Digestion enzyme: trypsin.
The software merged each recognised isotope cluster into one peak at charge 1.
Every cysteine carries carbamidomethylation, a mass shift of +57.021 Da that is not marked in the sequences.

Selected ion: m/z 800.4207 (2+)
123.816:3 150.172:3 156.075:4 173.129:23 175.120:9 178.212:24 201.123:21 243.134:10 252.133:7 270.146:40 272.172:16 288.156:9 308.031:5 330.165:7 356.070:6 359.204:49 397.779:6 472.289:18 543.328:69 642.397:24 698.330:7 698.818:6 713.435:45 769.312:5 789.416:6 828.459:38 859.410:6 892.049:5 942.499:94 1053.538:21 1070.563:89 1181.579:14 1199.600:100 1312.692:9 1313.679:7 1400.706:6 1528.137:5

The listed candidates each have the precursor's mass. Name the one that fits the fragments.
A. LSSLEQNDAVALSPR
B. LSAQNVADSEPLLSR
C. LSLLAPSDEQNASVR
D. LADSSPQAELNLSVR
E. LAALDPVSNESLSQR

Candidate A, LSSLEQNDAVALSPR.

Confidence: confident, 99%
Marked peaks: a2 173.129 | y1 175.120 | b2 201.123 | internal LE 243.134 | b3-H2O 270.146 | y2 272.172 | b3 288.156 | internal SLE 330.165 | y3 359.204 | y4 472.289 | y5 543.328 | y6 642.397 | y7 713.435 | y8 828.459 | y9 942.499 | y10-NH3 1053.538 | y10 1070.563 | y11-H2O 1181.579 | y11 1199.600 | y12 1312.692